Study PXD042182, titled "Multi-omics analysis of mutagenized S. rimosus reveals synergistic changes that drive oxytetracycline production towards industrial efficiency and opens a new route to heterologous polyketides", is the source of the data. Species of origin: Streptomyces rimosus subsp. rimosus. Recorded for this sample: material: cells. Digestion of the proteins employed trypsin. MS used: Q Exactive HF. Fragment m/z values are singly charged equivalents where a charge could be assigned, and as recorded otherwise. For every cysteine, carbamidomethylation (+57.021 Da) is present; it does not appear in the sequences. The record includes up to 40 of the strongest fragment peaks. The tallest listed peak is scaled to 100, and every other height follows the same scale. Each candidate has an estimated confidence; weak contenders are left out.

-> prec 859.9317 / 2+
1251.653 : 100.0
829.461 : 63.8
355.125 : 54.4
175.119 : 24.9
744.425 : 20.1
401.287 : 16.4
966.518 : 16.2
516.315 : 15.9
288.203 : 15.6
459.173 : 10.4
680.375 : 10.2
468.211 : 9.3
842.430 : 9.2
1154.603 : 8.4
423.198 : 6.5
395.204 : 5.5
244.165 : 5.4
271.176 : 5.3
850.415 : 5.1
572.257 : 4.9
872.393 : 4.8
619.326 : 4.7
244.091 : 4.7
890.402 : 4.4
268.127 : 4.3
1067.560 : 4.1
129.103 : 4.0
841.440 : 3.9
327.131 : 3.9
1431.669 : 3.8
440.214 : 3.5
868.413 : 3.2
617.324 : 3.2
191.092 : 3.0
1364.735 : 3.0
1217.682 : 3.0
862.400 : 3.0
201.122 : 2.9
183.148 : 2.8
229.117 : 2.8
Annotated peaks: 175.119 (y1 +R); 288.203 (y2 +I); 619.326 (y5 +MAE); 829.461 (y7 +PI); 966.518 (y8 +H); 1067.560 (y9 +T); 1154.603 (y10 +S); 1251.653 (y11 +P); 1364.735 (y12 +L); 355.125 (b3 +(-17.03)-QDQ); 468.211 (b4 +L); 890.402 (b8); 1431.669 (b13); 271.176 (y2-NH3); 617.324 (y11-H2O++); 872.393 (b8-H2O); 327.131 (a3); 440.214 (a4); 244.091 (internal DQ); 423.198 (internal PSTH)
Peptide: (-17.03)-QDQLPSTHPIMAEIR
Est. probability: 0.99
Mods: cyclisation to pyroglutamate on the N-terminus
Chemical formula: C74H119N21O24S
Calculated monoisotopic mass: 1717.8458 Da
Precursor mass error: +1.8 ppm
Intensity explained: 72%
Cleavages seen: 9 of 14
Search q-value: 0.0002
Protein match: Aminopeptidase N (pepN5, A0ABY3Z653)
Position in protein: 361-375
Taxon: Streptomyces rimosus
Measured neutral mass: 1717.849 Da
Residues whose order the peaks leave open: Q1-Q3, P9-I10, M11-E13